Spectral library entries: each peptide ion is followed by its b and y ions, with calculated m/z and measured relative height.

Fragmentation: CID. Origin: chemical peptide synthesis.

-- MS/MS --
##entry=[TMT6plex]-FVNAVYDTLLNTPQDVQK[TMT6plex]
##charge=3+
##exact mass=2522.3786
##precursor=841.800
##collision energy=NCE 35
m/z|Height|Annotation
376.276|200|y1
377.239|50|b1
472.274|367|y6^2
504.334|300|y2
522.798|50|y7^2
579.819|50|y8^2
590.350|17|b3
603.403|100|y3
636.361|67|y9^2
661.387|33|b4
692.904|17|y10^2
718.430|117|y4
743.427|33|y11^2
760.456|267|b5
800.941|50|y12^2
846.488|50|y5
882.472|33|y13^2
923.519|67|b6
943.541|1000|y6
1038.546|67|b7
1044.589|167|y7
1139.593|83|b8
1158.632|167|y8
1252.677|133|b9
1271.716|33|y9
1365.762|200|b10
1479.804|150|b11
1580.852|83|b12

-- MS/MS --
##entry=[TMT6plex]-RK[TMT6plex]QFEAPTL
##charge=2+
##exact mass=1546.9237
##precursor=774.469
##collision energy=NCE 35
m/z|Height|Annotation
330.202|60|y3
386.271|20|b1
401.239|20|y4
509.832|100|b4^2
574.353|1000|b5^2
609.872|460|b6^2
658.398|140|b7^2
677.350|20|y6
708.922|320|b8^2
743.529|50|b2
871.588|20|b3
1018.656|20|b4
1147.699|110|b5
1162.667|30|y8
1218.736|170|b6

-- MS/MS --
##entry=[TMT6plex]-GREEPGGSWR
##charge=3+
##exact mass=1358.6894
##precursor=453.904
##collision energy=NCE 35
m/z|Height|Annotation
175.119|50|y1
222.150|80|b2^2
286.671|140|b3^2
287.192|50|b1
330.167|160|y6^2
351.193|1000|b4^2
361.198|20|y2
399.719|10|b5^2
428.230|30|b6^2
456.740|20|b7^2
500.256|110|b8^2
505.252|60|y4
562.273|150|y5
572.335|20|b3
593.296|220|b9^2
659.326|640|y6
701.378|10|b4
788.369|30|y7
917.411|10|y8
999.506|10|b8

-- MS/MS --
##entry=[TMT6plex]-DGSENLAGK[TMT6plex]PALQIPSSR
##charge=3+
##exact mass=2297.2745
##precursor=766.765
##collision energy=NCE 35
m/z|Height|Annotation
345.197|90|b1
402.219|20|b2
446.236|190|y4
484.780|20|y9^2
489.251|40|b3
559.320|70|y5
618.293|90|b4
663.409|70|y10^2
665.872|1000|b9^2
687.378|80|y6
691.919|220|y11^2
714.398|50|b10^2
727.438|160|y12^2
732.336|130|b5
749.917|120|b11^2
783.980|70|y13^2
800.462|80|y7
806.459|150|b12^2
841.002|180|y14^2
845.420|120|b6
870.488|630|b13^2
871.500|90|y8
905.523|40|y15^2
916.457|110|b7
927.030|200|b14^2
949.039|40|y16^2
968.552|770|y9
973.479|60|b8
975.557|20|b15^2
977.550|340|y17^2
1019.073|10|b16^2
1062.589|140|b17^2
1330.737|30|b9
1382.832|40|y11
1453.869|20|y12

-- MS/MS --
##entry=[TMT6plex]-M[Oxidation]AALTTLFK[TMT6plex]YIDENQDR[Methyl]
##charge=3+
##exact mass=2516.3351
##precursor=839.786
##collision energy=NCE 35
m/z|Height|Annotation
377.206|40|b1
432.220|20|y3
448.243|10|b2
519.280|20|b3
546.263|100|y4
632.364|20|b4
675.306|700|y5
712.373|80|y9^2
726.438|140|b9^2
733.412|20|b5
785.907|90|y10^2
790.333|110|y6
807.970|220|b10^2
864.512|110|b11^2
892.973|80|y12^2
903.417|70|y7
922.026|1000|b12^2
943.497|70|y13^2
947.543|30|b7
986.547|110|b13^2
1000.039|90|y14^2
1035.557|90|y15^2
1043.568|50|b14^2
1066.480|120|y8
1071.076|270|y16^2
1094.612|20|b8
1107.598|60|b15^2
1165.111|530|b16^2
1423.738|10|y9

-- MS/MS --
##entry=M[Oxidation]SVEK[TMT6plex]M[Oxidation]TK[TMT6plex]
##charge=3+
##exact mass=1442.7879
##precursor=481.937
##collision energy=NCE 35
m/z|Height|Annotation
235.075|170|b2
312.683|50|y3^2
334.143|220|b3
376.276|260|y1
410.725|340|b5^2
463.186|110|b4
477.323|250|y2
491.312|440|y4^2
534.767|110|b7^2
555.833|1000|y5^2
605.367|500|y6^2
624.359|240|y3
648.883|120|y7^2
820.444|10|b5

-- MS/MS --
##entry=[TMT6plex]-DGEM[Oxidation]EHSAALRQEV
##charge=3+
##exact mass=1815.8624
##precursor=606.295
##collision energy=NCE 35
m/z|Height|Annotation
345.197|542|b1
472.703|458|b6^2
505.773|292|y9^2
516.219|375|b7^2
531.261|458|b3
551.737|583|b8^2
570.294|83|y10^2
587.256|417|b9^2
643.798|167|b10^2
644.373|333|y5
678.297|167|b4
715.410|542|y6
721.848|83|b11^2
736.844|542|y13^2
785.878|83|b12^2
786.447|792|y7
807.339|417|b5
850.399|83|b13^2
873.479|1000|y8
1010.538|42|y9

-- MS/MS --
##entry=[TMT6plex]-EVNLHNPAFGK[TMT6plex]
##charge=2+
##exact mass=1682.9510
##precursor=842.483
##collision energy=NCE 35
m/z|Height|Annotation
359.213|90|b1
376.276|60|y1
431.753|10|y6^2
433.297|150|y2
458.281|80|b2
468.759|10|b6^2
500.282|10|y7^2
517.285|10|b7^2
552.804|10|b8^2
572.324|270|b3
580.366|160|y3
613.846|10|y9^2
651.403|60|y4
654.849|10|b10^2
663.380|40|y10^2
685.408|320|b4
748.456|1000|y5
822.467|330|b5
862.498|350|y6
936.510|610|b6
999.557|300|y7
1033.563|30|b7
1104.600|60|b8
1112.641|80|y8
1226.684|100|y9
1251.668|80|b9
1308.690|30|b10
1325.753|60|y10

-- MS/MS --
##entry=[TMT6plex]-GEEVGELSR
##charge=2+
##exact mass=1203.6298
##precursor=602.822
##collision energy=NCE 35
m/z|Height|Annotation
175.119|70|y1
262.151|30|y2
287.192|30|b1
375.235|480|y3
416.234|200|b2
504.278|30|y4
545.277|440|b3
561.299|90|y5
644.345|230|b4
660.367|480|y6
701.367|160|b5
789.410|220|y7
830.409|1000|b6
918.453|70|y8
943.493|300|b7
1030.525|270|b8

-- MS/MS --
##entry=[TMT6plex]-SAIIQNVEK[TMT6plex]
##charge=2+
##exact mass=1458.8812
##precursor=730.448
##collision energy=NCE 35
m/z|Height|Annotation
317.202|190|b1
359.718|40|y4^2
376.276|460|y1
388.239|510|b2
480.290|10|y6^2
501.323|1000|b3
505.318|390|y2
604.387|250|y3
614.407|660|b4
718.430|490|y4
742.466|280|b5
846.488|720|y5
856.509|280|b6
955.577|390|b7
959.572|970|y6
1072.656|400|y7
1084.620|540|b8
1143.693|250|y8

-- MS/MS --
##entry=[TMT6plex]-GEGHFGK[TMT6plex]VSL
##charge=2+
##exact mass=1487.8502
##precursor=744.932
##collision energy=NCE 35
m/z|Height|Annotation
287.192|40|b1
416.234|240|b2
473.256|90|b3
508.808|30|y7^2
537.319|20|y8^2
586.335|490|b7^2
601.840|30|y9^2
610.315|250|b4
635.869|1000|b8^2
675.460|60|y4
679.385|430|b9^2
732.482|260|y5
757.383|120|b5
814.405|50|b6
879.550|270|y6
1016.609|90|y7
1073.630|240|y8
1202.673|40|y9

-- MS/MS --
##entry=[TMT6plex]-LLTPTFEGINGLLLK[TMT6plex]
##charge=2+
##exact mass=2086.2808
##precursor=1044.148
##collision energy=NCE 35
m/z|Height|Annotation
343.254|220|b1
376.276|200|y1
456.338|400|b2
489.360|200|y2
557.386|610|b3
602.444|140|y3
715.528|40|y4
755.486|90|b5
765.958|10|y12^2
772.549|170|y5
816.482|20|y13^2
886.592|290|y6
902.555|80|b6
999.676|40|y7
1031.597|170|b7
1056.698|290|y8
1088.619|60|b8
1185.740|150|y9
1201.703|160|b9
1315.746|80|b10
1332.809|100|y10
1372.767|40|b11
1433.857|50|y11
1485.851|120|b12
1530.909|1000|y12
1598.936|110|b13
1631.957|240|y13
1712.020|120|b14
1745.041|140|y14